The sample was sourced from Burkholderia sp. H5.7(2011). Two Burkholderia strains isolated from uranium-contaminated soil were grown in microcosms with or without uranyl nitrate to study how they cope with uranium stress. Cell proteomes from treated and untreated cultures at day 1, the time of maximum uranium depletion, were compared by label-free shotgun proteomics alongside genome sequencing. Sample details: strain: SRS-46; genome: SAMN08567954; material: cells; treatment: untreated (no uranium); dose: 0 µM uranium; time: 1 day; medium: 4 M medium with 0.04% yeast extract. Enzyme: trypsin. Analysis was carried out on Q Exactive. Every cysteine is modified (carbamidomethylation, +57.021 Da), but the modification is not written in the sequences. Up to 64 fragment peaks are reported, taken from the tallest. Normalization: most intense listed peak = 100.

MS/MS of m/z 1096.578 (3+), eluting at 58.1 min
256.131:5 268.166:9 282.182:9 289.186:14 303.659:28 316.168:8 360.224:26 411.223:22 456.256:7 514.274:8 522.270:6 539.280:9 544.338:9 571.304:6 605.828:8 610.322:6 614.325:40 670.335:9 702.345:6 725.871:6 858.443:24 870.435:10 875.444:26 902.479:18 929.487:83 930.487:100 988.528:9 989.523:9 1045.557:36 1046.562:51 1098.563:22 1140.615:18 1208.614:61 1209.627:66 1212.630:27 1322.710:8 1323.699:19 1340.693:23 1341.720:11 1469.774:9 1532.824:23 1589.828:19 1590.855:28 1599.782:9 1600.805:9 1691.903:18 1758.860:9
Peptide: RAVEGTPFAPLAEQMTGPLIYGISEDAIAAAK
ID confidence: 90%
Also possible: nothing close
Calculated mass: 3286.6908 Da
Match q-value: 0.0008
Measured neutral mass: 3286.712 Da
Residues the ladder does not order: R1-E4, G5-T6, P7-F8, P10-A12, E13-I20, S24-D26, A27-I28, A30-K32
Marked peaks: internal GTP = 256.131, internal GPL = 268.166, internal APL = 282.182, y_3 = 289.186, y_4 = 360.224, internal PLAE = 411.223, b_4 = 456.256, y_11-H2O++ = 514.274, internal PLAEQ = 539.280, y_6 = 544.338, b_12++ = 605.828, b_6 = 614.325, b_14-NH3++ = 725.871, b_8 = 858.443, b_17-NH3++ = 870.435, y_9 = 875.444, b_9 = 929.487, y_10 = 988.528, y_10 M+1 = 989.523, y_11 = 1045.557, y_12 = 1208.614, y_12 M+1 = 1209.627